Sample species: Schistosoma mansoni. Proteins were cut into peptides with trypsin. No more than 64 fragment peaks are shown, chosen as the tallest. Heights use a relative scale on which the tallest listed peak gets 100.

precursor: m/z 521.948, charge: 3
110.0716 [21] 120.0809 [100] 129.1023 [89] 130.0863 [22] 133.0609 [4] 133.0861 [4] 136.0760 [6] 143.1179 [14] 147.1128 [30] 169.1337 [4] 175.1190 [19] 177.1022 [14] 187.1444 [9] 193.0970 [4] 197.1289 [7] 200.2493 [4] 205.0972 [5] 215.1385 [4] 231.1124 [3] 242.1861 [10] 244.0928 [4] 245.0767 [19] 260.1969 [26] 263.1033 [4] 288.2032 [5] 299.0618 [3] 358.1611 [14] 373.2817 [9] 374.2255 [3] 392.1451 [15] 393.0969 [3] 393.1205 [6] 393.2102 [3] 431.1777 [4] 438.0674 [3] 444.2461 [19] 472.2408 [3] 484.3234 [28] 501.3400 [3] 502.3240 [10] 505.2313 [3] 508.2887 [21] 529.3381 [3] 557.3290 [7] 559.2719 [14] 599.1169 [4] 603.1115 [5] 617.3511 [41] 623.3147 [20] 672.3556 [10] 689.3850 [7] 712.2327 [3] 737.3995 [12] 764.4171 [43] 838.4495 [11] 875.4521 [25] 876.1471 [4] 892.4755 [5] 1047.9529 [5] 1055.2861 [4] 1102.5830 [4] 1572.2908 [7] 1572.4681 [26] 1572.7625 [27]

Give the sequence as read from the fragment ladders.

For the precursor at m/z 521.948 in charge state 3+, the neutral mass is 1562.822 Da.

y ions read from the C-terminal end; the starting point is water plus a proton (19.018):
y1 147.1128: +128.0950 = K
y2 260.1969: +113.0841 = L/I
y3 373.2817: +113.0848 = L/I
y4 502.3240: +129.0423 = E
y5 617.3511: +115.0271 = D
y6 764.4171: +147.0660 = F
y7 892.4755: +128.0584 = Q
MH+ - last y ion: 671.35 = unidentified residues

With a proton (1.007) as the starting point, the b ladder from the N-terminus reads:
b2 242.1861: +241.1788 = a gap (could be K + L/I, in either order)
b4 444.2461: +202.0600 = a gap (could be A + M, or D + S, in either order)
b5 557.3290: +113.0829 = L/I
b6 672.3556: +115.0266 = D

From these steps alone: {241.1788}{202.0600}LDQFDELLK. L stands for leucine or isoleucine, which have the same mass.

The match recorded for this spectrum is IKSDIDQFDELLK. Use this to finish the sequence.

241.1788 = IK (calculated 241.179)
202.0600 = SD (calculated 202.059)
Total: 1562.819 Da calculated, 1562.822 Da from the precursor.

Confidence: confident
Marked peaks: 147.11 (y1+); 260.20 (y2+); 373.28 (y3+); 187.14 (y3++); 502.32 (y4+); 617.35 (y5+); 764.42 (y6+); 892.48 (y7+); 242.19 (b2+); 444.25 (b4+); 557.33 (b5+); 672.36 (b6+); 129.10 (y1-H2O+); 130.09 (y1-NH3+); 875.45 (y7-NH3+); 1102.58 (y9-H2O+); 529.34 (a5+); 244.09 (DQ internal); 245.08 (DE internal); 263.10 (FD internal); 358.16 (DEL internal); 392.15 (FDE internal); 431.18 (SDID internal); 505.23 (FDEL internal); 120.08 (immonium F)